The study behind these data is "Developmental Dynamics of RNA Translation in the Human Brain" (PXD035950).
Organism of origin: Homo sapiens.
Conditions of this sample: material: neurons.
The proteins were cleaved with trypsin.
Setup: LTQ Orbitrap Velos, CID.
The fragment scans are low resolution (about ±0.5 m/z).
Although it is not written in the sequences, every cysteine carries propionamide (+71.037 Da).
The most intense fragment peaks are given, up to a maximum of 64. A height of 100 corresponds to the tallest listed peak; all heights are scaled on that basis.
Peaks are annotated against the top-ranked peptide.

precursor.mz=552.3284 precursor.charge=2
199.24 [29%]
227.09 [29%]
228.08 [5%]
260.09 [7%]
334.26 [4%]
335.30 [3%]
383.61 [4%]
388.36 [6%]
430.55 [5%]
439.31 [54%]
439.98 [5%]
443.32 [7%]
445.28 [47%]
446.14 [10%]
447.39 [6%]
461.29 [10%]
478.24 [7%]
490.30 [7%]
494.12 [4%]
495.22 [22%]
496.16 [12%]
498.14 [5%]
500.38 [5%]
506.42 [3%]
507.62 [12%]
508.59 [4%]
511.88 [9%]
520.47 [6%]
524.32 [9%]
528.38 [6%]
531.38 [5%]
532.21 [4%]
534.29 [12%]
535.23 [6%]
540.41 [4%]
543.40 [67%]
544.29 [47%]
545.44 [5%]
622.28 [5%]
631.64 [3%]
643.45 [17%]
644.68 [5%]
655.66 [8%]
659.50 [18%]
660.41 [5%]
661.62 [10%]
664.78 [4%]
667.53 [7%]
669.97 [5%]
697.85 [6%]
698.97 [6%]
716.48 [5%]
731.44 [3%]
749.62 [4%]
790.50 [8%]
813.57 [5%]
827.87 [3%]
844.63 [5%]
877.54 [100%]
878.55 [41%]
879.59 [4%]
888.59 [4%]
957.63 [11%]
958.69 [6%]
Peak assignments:
mz,ion
388.36,y3+
445.28,y4+
643.45,y6+
790.50,y7+
877.54,y8+
439.31,y8++
227.09,b2+
461.29,b4+
659.50,b6+
716.48,b7+
844.63,b8+
957.63,b9+
443.32,b4-H2O+
199.24,a2+
543.40,precursor-H2O++
446.14,y4+ 13C
660.41,b6+ 13C
878.55,y8+ 13C
958.69,b9+ 13C
Suggested sequence: IISM[Oxidation]VVGQLK [near certain]
Formula: C49H90N12O14S; Monoisotopic mass: 1102.6420 Da; Precursor error: +0.2 ppm; Backbone bonds with an ion: 7 of 9; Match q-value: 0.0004; Protein: Nuclear transport factor 2 (NUTF2, P61970); Location: 81-90; Organism: Homo sapiens; Neutral mass: 1102.642 Da